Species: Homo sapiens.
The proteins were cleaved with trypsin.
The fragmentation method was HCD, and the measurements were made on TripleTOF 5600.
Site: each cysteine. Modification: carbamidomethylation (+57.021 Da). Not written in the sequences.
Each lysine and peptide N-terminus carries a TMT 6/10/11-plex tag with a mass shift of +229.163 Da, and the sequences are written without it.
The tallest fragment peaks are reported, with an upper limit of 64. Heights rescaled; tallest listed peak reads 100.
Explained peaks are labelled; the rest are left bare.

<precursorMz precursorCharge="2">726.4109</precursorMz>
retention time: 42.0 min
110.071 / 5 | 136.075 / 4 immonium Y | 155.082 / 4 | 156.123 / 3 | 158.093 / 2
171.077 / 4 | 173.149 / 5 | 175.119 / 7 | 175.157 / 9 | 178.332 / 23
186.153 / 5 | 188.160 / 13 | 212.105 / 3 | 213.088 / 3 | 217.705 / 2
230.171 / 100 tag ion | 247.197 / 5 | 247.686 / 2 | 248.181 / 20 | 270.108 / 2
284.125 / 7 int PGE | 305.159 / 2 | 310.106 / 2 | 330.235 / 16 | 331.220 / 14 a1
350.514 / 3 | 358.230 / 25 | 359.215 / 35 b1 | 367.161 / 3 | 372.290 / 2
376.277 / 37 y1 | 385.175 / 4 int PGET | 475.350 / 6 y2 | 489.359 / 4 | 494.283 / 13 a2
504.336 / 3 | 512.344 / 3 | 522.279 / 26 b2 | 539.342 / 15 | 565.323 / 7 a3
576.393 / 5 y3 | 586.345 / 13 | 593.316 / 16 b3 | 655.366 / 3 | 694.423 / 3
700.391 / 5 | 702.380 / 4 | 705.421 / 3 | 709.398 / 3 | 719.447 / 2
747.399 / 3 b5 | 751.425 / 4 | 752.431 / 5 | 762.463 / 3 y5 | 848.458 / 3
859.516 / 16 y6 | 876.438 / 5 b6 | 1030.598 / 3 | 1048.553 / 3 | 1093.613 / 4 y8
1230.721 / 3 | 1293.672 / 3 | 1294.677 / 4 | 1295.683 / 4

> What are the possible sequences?
EYAPGETVK - 99%

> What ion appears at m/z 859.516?
The ion at m/z 859.516 is y6, corresponding to the last 6 residues (PGETVK), charge 1+.

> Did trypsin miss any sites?
No.

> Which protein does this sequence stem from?
von Willebrand factor (VWF, P04275), residues 835 to 843.

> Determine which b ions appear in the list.
b1, b2, b3, b5 and b6.